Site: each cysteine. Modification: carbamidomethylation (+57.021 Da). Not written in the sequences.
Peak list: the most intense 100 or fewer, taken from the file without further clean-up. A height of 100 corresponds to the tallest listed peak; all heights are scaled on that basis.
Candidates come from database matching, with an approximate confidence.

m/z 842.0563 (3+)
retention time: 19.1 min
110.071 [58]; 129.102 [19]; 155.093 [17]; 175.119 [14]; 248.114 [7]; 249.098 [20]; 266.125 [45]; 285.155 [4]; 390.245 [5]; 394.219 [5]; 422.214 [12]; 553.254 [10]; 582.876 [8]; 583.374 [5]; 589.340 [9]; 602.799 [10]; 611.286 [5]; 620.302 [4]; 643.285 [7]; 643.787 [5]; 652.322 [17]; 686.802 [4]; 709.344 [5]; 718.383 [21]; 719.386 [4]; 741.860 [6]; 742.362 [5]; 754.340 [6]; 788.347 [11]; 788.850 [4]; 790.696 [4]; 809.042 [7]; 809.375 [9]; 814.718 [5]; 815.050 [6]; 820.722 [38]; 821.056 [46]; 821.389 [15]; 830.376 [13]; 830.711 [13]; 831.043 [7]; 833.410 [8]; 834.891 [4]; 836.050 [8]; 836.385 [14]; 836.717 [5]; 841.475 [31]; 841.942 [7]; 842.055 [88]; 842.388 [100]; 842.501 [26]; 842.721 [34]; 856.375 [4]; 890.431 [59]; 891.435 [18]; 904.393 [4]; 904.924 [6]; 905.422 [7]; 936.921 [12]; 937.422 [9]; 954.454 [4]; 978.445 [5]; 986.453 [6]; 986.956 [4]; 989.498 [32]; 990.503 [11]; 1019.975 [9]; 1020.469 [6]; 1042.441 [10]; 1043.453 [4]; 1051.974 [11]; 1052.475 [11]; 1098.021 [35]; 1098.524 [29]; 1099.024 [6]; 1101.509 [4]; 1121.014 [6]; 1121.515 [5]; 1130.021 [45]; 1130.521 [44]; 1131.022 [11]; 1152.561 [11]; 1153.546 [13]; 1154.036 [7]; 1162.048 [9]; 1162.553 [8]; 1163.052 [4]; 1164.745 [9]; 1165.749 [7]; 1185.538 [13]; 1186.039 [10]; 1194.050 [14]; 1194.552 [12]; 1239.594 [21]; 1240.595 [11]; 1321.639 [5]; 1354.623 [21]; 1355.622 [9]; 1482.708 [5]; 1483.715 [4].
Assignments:
175.119 y1 +R
390.245 y3 +SK
589.340 y5 +AQ
718.383 y6 +E
833.410 y7 +D
890.431 y8 +G
989.498 y9 +V
1152.561 y10 +Y
1239.594 y11 +S
620.302 y11(2+)
1354.623 y12 +D
1482.708 y13 +K
741.860 y13(2+)
834.891 y15(2+) +GQ(+0.98)
936.921 y17(2+) +GM(+15.99)
986.453 y18(2+) +V
1051.974 y19(2+) +M
1101.509 y20(2+) +V
1130.021 y21(2+) +G
1194.050 y22(2+) +Q
266.125 b2 +HQ
422.214 b4 +GV
553.254 b5 +M
652.322 b6 +V
709.344 b7 +G
856.375 b8 +M(+15.99)
1042.441 b10 +GQ(+0.98)
643.285 b12(2+) +KD
686.802 b13(2+) +S
904.924 y17-CH4SO(2+)
954.454 y18-CH4SO(2+)
1019.975 y19-CH4SO(2+)
1098.021 y21-CH4SO(2+)
1121.014 y21-H2O(2+)
1162.048 y22-CH4SO(2+)
1185.538 y22-NH3(2+)
248.114 b2-H2O
249.098 b2-NH3
978.445 b10-CH4SO
394.219 a4
820.722 precursor-CH4SO(3+)
836.050 precursor-H2O(3+)
836.385 precursor-NH3(3+)
842.055 precursor(3+)
285.155 int. QGV
110.071 immonium H
643.787 b12(2+) M+1
719.386 y6 M+1
742.362 y13(2+) M+1
821.056 precursor-CH4SO(3+) M+1
821.389 precursor-CH4SO(3+) M+2
836.717 precursor-NH3(3+) M+1
842.388 precursor(3+) M+1
842.721 precursor(3+) M+2
891.435 y8 M+1
905.422 y17-CH4SO(2+) M+1
937.422 y17(2+) M+1
986.956 y18(2+) M+1
990.503 y9 M+1
1020.469 y19-CH4SO(2+) M+1
1043.453 b10 M+1
1052.475 y19(2+) M+1
1098.524 y21-CH4SO(2+) M+1
1099.024 y21-CH4SO(2+) M+2
1121.515 y21-H2O(2+) M+1
1130.521 y21(2+) M+1
1131.022 y21(2+) M+2
1162.553 y22-CH4SO(2+) M+1
1163.052 y22-CH4SO(2+) M+2
1186.039 y22-NH3(2+) M+1
1194.552 y22(2+) M+1
1240.595 y11 M+1
1355.622 y12 M+1
1483.715 y13 M+1
Assignment: HQGVMVGM(+15.99)GQ(+0.98)KDSYVGDEAQSKR (0.99)
Modified residues: oxidation on M8 and deamidation on Q10 | Formula: C103H166N32O38S2 | Theoretical neutral mass: 2523.1482 Da | Intensity explained: 82% | Backbone bonds with an ion: 19 of 22 | Neutral mass: 2523.147 Da

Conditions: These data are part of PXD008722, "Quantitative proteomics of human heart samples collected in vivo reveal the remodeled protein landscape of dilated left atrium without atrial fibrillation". The origin of the sample is Homo sapiens. Experimental condition: material: right atrium biopsy; clinical group: mitral valve regurgitation; fraction: 1. Enzyme: trypsin. Fragmentation by HCD; spectra measured on Q Exactive.